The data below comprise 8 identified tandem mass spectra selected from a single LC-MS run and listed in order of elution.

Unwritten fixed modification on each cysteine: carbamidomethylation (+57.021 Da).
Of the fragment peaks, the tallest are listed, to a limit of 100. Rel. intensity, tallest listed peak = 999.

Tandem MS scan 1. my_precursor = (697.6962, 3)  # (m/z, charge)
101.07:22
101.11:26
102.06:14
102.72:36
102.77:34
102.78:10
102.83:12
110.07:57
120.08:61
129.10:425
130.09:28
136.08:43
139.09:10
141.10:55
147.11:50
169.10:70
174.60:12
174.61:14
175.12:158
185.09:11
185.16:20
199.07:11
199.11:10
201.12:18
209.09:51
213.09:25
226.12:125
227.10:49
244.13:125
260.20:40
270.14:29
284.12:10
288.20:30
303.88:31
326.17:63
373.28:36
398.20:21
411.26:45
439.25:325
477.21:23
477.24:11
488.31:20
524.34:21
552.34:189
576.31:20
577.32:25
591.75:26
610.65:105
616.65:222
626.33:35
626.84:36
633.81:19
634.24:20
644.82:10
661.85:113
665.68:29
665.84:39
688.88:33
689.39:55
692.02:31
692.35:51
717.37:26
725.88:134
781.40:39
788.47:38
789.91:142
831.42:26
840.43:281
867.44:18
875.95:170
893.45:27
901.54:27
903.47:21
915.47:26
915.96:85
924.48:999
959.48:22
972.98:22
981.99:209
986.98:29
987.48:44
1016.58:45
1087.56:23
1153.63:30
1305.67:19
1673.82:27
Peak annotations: 175.12 -> y1; 626.33 -> y10^2; 661.85 -> y11^2; 725.88 -> y12^2; 789.91 -> y13^2; 875.95 -> y15^2; 924.48 -> y16^2; 616.65 -> y16^3; 981.99 -> y17^2; 244.13 -> b2; 987.48 -> b9; 1087.56 -> y9-NH3; 1305.67 -> y11-NH3; 717.37 -> y12-NH3^2; 781.40 -> y13-NH3^2; 867.44 -> y15-NH3^2; 915.47 -> y16-H2O^2; 915.96 -> y16-NH3^2; 972.98 -> y17-H2O^2; 226.12 -> b2-H2O; 227.10 -> b2-NH3; 101.11 -> a1; 692.02 -> prec-NH3^3; 141.10 -> int PA-CO; 169.10 -> int PA; 185.09 -> int DP-CO; 213.09 -> int DP; 270.14 -> int PAT; 284.12 -> int DPA; 398.20 -> int PATQ; 101.07 -> imm Q; 120.08 -> imm F; 626.84 -> y10^2 13C; 692.35 -> prec-NH3^3 13C
Plausible peptides: {"KDPATQQAFVFGQNLRDR": "99%"}
Formula: C91H143N29O28; Error: +0.5 ppm; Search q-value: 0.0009; Taxon: Homo sapiens; Precursor neutral mass: 2090.067 Da

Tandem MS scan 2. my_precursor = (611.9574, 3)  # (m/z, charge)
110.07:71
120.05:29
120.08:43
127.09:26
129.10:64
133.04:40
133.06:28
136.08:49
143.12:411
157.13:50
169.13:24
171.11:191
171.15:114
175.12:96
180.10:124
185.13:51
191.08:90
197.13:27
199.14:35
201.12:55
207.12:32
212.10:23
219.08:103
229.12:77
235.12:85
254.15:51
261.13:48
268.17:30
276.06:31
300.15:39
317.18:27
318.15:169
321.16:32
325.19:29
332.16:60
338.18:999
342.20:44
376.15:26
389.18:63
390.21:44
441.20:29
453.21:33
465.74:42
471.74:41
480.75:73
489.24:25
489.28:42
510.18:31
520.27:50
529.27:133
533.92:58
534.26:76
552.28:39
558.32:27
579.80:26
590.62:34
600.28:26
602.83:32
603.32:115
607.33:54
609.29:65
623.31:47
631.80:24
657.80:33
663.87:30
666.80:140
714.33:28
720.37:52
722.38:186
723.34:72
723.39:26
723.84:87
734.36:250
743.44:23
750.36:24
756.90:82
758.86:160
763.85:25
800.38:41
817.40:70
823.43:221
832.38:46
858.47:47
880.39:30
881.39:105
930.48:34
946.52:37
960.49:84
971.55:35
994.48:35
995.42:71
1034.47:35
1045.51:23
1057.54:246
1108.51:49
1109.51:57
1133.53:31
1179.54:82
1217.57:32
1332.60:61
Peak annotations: 175.12 -> y1; 338.18 -> y2; 453.21 -> y3; 552.28 -> y4; 722.38 -> y6; 823.43 -> y7; 960.49 -> y8; 480.75 -> y8^2; 1057.54 -> y9; 529.27 -> y9^2; 1217.57 -> y10; 609.29 -> y10^2; 1332.60 -> y11; 666.80 -> y11^2; 723.34 -> y12^2; 758.86 -> y13^2; 832.38 -> y14^2; 171.11 -> b2; 318.15 -> b3; 389.18 -> b4; 321.16 -> y2-NH3; 471.74 -> y8-H2O^2; 520.27 -> y9-H2O^2; 600.28 -> y10-H2O^2; 657.80 -> y11-H2O^2; 714.33 -> y12-H2O^2; 800.38 -> y14-CH4SO^2; 254.15 -> b3-CH4SO; 325.19 -> b4-CH4SO; 143.12 -> a2; 590.62 -> prec-CH4SO^3; 157.13 -> int AI-CO; 185.13 -> int AI; 191.08 -> int M(ox)A-CO; 201.12 -> int ID-CO; 207.12 -> int PH-CO; 219.08 -> int M(ox)A; 229.12 -> int ID; 235.12 -> int PH; 261.13 -> int LM(ox); 276.06 -> int DC; 300.15 -> int AID; 332.16 -> int LM(ox)A; 510.18 -> int DCPH; 110.07 -> imm H; 133.04 -> imm C(cam); 136.08 -> imm Y; 723.84 -> y12^2 13C
Plausible peptides: {"GLM(ox)AIDCPHTGIVDYR": "99%"}
Formula: C78H124N22O25S2; Error: -2.5 ppm; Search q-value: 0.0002; Taxon: Homo sapiens; Precursor neutral mass: 1832.850 Da

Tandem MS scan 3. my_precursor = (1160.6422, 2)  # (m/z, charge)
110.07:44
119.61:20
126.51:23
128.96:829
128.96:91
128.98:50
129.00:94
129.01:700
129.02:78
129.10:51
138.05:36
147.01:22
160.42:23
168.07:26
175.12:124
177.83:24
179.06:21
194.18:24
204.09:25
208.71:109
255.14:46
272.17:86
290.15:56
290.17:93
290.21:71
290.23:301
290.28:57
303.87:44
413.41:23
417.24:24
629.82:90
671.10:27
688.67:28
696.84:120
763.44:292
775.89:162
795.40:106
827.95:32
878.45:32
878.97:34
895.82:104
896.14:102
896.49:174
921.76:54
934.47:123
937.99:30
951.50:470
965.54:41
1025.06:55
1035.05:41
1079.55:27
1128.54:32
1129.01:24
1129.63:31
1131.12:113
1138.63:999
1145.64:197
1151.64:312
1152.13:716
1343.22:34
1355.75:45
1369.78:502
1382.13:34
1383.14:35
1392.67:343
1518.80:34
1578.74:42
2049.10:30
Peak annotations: 175.12 -> y1; 272.17 -> y2; 965.54 -> y9; 1369.78 -> y13; 763.44 -> y14^2; 896.49 -> y16^2; 795.40 -> b7; 951.50 -> b8; 1355.75 -> b12; 827.95 -> b15^2; 2049.10 -> b19; 1025.06 -> b19^2; 255.14 -> y2-NH3; 934.47 -> b8-NH3; 1151.64 -> prec-H2O^2; 1152.13 -> prec-NH3^2; 110.07 -> imm H
Plausible peptides: {"SSILQHERPPPLPTTPTPVPR": "90%"}
Formula: C104H170N30O30; Error: -0.0 ppm; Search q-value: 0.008; Precursor neutral mass: 2319.270 Da

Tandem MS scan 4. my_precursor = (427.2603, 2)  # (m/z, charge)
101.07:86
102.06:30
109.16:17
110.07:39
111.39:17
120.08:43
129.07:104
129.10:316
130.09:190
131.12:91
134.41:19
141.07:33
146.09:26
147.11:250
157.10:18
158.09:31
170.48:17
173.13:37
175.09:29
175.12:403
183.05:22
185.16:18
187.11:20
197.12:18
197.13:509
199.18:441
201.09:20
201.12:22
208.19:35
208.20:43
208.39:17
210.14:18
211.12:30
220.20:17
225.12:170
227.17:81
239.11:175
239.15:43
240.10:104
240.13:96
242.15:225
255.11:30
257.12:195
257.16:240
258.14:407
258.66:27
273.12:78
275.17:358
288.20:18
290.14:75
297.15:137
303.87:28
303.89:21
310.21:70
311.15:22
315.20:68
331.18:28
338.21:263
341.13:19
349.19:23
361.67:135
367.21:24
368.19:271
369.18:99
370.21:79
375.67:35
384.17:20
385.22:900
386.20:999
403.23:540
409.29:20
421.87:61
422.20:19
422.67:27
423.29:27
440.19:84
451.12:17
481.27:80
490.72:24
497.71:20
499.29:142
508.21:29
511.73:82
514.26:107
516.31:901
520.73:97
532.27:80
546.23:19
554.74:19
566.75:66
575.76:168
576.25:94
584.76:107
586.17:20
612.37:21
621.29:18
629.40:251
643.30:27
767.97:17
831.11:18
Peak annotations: 147.11 -> y1; 275.17 -> y2; 403.23 -> y3; 516.31 -> y4; 258.66 -> y4^2; 629.40 -> y5; 315.20 -> y5^2; 225.12 -> b2; 338.21 -> b3; 129.10 -> y1-H2O; 130.09 -> y1-NH3; 257.16 -> y2-H2O; 258.14 -> y2-NH3; 385.22 -> y3-H2O; 386.20 -> y3-NH3; 499.29 -> y4-NH3; 612.37 -> y5-NH3; 197.13 -> a2; 310.21 -> a3; 199.18 -> int LL-CO; 227.17 -> int LL; 242.15 -> int IQ; 257.12 -> int QQ; 370.21 -> int IQQ; 101.07 -> imm Q
Plausible peptides: {"(pyro)-QLLIQQK": "95%"}
Formula: C39H68N10O11; Error: -1.0 ppm; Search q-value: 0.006; Precursor neutral mass: 852.506 Da

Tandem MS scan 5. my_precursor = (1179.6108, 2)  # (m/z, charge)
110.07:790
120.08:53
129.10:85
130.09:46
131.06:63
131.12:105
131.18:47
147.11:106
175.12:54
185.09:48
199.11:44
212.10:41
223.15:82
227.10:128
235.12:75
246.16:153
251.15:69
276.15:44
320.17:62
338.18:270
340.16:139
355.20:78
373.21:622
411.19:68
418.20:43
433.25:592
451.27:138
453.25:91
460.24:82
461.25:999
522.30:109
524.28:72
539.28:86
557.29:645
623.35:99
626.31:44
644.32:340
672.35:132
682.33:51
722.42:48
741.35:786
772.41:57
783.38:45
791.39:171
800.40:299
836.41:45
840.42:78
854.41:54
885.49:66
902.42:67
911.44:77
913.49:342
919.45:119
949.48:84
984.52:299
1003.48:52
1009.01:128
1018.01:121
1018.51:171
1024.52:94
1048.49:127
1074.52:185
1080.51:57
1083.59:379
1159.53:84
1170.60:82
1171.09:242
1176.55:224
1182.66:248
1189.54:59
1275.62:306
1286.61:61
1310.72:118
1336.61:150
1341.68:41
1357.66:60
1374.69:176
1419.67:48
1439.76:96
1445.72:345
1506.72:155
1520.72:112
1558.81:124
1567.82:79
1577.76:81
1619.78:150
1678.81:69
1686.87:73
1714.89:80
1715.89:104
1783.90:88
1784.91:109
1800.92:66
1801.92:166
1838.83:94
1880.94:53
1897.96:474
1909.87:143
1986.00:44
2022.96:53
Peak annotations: 147.11 -> y1; 276.15 -> y2; 373.21 -> y3; 460.24 -> y4; 557.29 -> y5; 644.32 -> y6; 791.39 -> y7; 919.45 -> y8; 1048.49 -> y9; 1176.55 -> y10; 1275.62 -> y11; 1374.69 -> y12; 1445.72 -> y13; 1558.81 -> y14; 1686.87 -> y15; 1800.92 -> y16; 1897.96 -> y17; 949.48 -> y17^2; 1018.01 -> y18^2; 461.25 -> b4; 672.35 -> b6; 800.40 -> b7; 913.49 -> b8; 984.52 -> b9; 1083.59 -> b10; 1182.66 -> b11; 1310.72 -> b12; 1439.76 -> b13; 1567.82 -> b14; 1714.89 -> b15; 1801.92 -> b16; 1986.00 -> b18; 129.10 -> y1-H2O; 130.09 -> y1-NH3; 355.20 -> y3-H2O; 539.28 -> y5-H2O; 626.31 -> y6-H2O; 902.42 -> y8-NH3; 1159.53 -> y10-NH3; 1357.66 -> y12-NH3; 1009.01 -> y18-H2O^2; 783.38 -> b7-NH3; 1783.90 -> b16-H2O; 1784.91 -> b16-NH3; 433.25 -> a4; 772.41 -> a7; 885.49 -> a8; 1170.60 -> prec-H2O^2; 1171.09 -> prec-NH3^2; 185.09 -> int SP; 199.11 -> int PE-CO; 212.10 -> int PN; 223.15 -> int IH-CO; 227.10 -> int PE; 235.12 -> int HP; 251.15 -> int IH; 340.16 -> int PNQ; 411.19 -> int PSPE; 453.25 -> int PNQI; 524.28 -> int PNQIA; 623.35 -> int PNQIAV; 110.07 -> imm H; 120.08 -> imm F; 1018.51 -> y18^2 13C; 1715.89 -> b15 13C
Plausible peptides: {"(pyro)-QVIHPNQIAVVQEQFSPSPEK": "99%"}
Formula: C106H164N28O33; Error: +2.3 ppm; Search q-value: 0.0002; Taxon: Homo sapiens; Precursor neutral mass: 2357.207 Da

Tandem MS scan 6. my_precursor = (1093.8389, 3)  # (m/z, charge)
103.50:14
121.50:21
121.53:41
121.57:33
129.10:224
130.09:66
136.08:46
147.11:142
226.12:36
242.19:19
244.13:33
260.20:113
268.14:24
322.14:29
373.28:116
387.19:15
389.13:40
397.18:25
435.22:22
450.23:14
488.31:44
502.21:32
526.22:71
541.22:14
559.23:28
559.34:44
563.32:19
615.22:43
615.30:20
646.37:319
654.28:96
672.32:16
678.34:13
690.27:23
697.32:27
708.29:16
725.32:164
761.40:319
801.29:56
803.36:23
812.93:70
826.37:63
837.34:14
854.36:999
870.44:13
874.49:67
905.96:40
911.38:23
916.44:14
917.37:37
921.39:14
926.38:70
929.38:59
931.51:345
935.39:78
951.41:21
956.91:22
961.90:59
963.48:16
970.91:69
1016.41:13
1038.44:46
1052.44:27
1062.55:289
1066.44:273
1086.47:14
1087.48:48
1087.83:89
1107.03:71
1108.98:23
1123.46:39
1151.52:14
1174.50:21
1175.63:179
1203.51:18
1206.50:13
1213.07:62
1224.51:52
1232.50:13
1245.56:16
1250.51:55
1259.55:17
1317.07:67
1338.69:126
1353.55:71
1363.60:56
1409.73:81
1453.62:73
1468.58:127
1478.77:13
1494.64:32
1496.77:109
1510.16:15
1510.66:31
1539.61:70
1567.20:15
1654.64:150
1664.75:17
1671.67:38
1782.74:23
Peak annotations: 147.11 -> y1; 260.20 -> y2; 678.34 -> y6; 268.14 -> b2; 397.18 -> b3; 526.22 -> b4; 654.28 -> b5; 725.32 -> b6; 854.36 -> b7; 951.41 -> b8; 1066.44 -> b9; 1123.46 -> b10; 1224.51 -> b11; 1353.55 -> b12; 1510.66 -> b28^2; 1567.20 -> b29^2; 129.10 -> y1-H2O; 130.09 -> y1-NH3; 242.19 -> y2-H2O; 708.29 -> b6-NH3; 837.34 -> b7-NH3; 1206.50 -> b11-H2O; 697.32 -> a6; 826.37 -> a7; 1038.44 -> a9; 1087.83 -> prec-H2O^3; 387.19 -> int GTEV; 136.08 -> imm Y
Plausible peptides: {"(pyro)-QREEQAEPDGTEVADKAGYLM(ox)GLNSAEMLK": "85%", "(pyro)-QREEQAEPDGTEVADKAGYLMGLNSAEM(ox)LK": "5%"}
The doubt is over which residue is modified.
Formula: C137H219N37O52S2; Error: -3.7 ppm; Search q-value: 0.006; Taxon: Homo sapiens; Precursor neutral mass: 3278.495 Da

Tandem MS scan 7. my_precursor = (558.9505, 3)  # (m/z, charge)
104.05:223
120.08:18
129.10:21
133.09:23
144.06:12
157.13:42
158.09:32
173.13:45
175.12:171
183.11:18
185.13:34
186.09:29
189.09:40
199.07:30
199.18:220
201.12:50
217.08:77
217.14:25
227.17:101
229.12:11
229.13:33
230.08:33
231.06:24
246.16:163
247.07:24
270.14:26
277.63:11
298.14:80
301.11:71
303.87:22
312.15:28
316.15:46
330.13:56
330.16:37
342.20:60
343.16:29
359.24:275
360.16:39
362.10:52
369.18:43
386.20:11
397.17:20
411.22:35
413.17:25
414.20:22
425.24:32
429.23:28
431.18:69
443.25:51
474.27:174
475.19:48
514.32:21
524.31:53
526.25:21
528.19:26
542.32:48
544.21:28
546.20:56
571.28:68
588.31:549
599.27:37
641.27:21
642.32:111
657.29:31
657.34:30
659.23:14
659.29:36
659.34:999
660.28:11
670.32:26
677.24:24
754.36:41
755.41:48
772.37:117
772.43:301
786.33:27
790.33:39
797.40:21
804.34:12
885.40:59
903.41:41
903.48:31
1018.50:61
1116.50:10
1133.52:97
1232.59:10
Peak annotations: 175.12 -> y1; 246.16 -> y2; 359.24 -> y3; 474.27 -> y4; 588.31 -> y5; 659.34 -> y6; 772.43 -> y7; 903.48 -> y8; 1018.50 -> y9; 1133.52 -> y10; 1232.59 -> y11; 227.17 -> b2; 342.20 -> b3; 443.25 -> b4; 542.32 -> b5; 657.34 -> b6; 772.37 -> b7; 903.41 -> b8; 158.09 -> y1-NH3; 229.13 -> y2-NH3; 571.28 -> y5-NH3; 642.32 -> y6-NH3; 755.41 -> y7-NH3; 1116.50 -> y10-NH3; 425.24 -> b4-H2O; 524.31 -> b5-H2O; 754.36 -> b7-H2O; 885.40 -> b8-H2O; 199.18 -> a2; 514.32 -> a5; 157.13 -> int LA-CO; 173.13 -> int TV-CO; 183.11 -> int TV-H2O; 185.13 -> int LA; 186.09 -> int AN; 189.09 -> int DT-CO; 199.07 -> int DT-H2O; 201.12 -> int TV; 217.08 -> int DT; 229.12 -> int LD; 230.08 -> int ND; 231.06 -> int DD; 247.07 -> int DM; 298.14 -> int DTV-H2O; 301.11 -> int AND; 312.15 -> int LDT-H2O; 316.15 -> int DTV; 330.13 -> int VDD; 330.16 -> int LDT; 343.16 -> int NDI; 360.16 -> int DML; 362.10 -> int DDM; 414.20 -> int LAND; 429.23 -> int LDTV; 431.18 -> int DTVD; 475.19 -> int DDML; 104.05 -> imm M
Plausible peptides: {"LLDTVDDMLANDIAR": "99%"}
Formula: C70H119N19O26S; Error: +0.1 ppm; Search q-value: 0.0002; Taxon: Homo sapiens; Precursor neutral mass: 1673.830 Da

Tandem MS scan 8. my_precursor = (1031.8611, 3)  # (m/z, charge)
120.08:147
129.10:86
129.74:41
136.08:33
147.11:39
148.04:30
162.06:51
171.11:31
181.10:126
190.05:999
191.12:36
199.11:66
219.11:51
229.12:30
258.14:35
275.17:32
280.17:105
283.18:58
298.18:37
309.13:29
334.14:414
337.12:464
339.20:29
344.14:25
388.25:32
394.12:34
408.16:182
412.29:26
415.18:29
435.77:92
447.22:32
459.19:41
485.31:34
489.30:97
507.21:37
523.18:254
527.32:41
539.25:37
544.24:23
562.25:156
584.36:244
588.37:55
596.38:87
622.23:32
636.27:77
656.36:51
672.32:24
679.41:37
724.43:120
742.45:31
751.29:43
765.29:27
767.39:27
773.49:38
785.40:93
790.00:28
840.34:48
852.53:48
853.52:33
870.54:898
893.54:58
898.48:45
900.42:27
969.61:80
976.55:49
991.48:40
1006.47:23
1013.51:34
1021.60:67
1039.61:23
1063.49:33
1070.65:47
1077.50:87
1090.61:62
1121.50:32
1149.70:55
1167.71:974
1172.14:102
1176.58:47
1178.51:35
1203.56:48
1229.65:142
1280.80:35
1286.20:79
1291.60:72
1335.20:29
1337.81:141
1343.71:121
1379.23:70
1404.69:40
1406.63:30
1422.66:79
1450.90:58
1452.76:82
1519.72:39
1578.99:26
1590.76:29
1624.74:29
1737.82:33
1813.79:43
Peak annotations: 147.11 -> y1; 275.17 -> y2; 388.25 -> y3; 489.30 -> y4; 588.37 -> y5; 773.49 -> y7; 870.54 -> y8; 435.77 -> y8^2; 969.61 -> y9; 485.31 -> y9^2; 1070.65 -> y10; 1167.71 -> y11; 584.36 -> y11^2; 1280.80 -> y12; 1337.81 -> y13; 1450.90 -> y14; 1578.99 -> y15; 790.00 -> y15^2; 976.55 -> y18^2; 1090.61 -> y20^2; 1172.14 -> y21^2; 1229.65 -> y22^2; 1286.20 -> y23^2; 1343.71 -> y24^2; 1379.23 -> y25^2; 1452.76 -> y26^2; 190.05 -> b1; 337.12 -> b2; 408.16 -> b3; 523.18 -> b4; 636.27 -> b5; 751.29 -> b6; 1813.79 -> b15; 129.10 -> y1-H2O; 258.14 -> y2-NH3; 852.53 -> y8-H2O; 527.32 -> y10-NH3^2; 1149.70 -> y11-H2O; 1335.20 -> y24-NH3^2; 459.19 -> b4-CH4SO; 162.06 -> a1; 309.13 -> a2; 171.11 -> int LG; 181.10 -> int PT-H2O; 191.12 -> int FA-CO; 199.11 -> int PT; 219.11 -> int FA; 229.12 -> int DL; 280.17 -> int PTV-H2O; 283.18 -> int PGK; 298.18 -> int PTV; 334.14 -> int FAD; 344.14 -> int DLD; 394.12 -> int DYD; 412.29 -> int KLGI; 415.18 -> int ADLD; 447.22 -> int FADL; 507.21 -> int DLDY; 596.38 -> int PGKVTL; 120.08 -> imm F; 136.08 -> imm Y
Plausible peptides: {"(ac)-M(ox)FADLDYDIEEDKLGIPTVPGKVTLQK": "99%"}
Formula: C139H221N31O46S; Error: -0.4 ppm; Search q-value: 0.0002; Taxon: Homo sapiens; Precursor neutral mass: 3092.561 Da

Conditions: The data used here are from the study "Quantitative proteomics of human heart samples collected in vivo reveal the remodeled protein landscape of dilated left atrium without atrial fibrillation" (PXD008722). Sample: Homo sapiens. Recorded for this sample: material: right atrium biopsy; clinical group: mitral valve regurgitation; fraction: 12. The protease here was trypsin. Note that the data were acquired on Q Exactive with HCD fragmentation.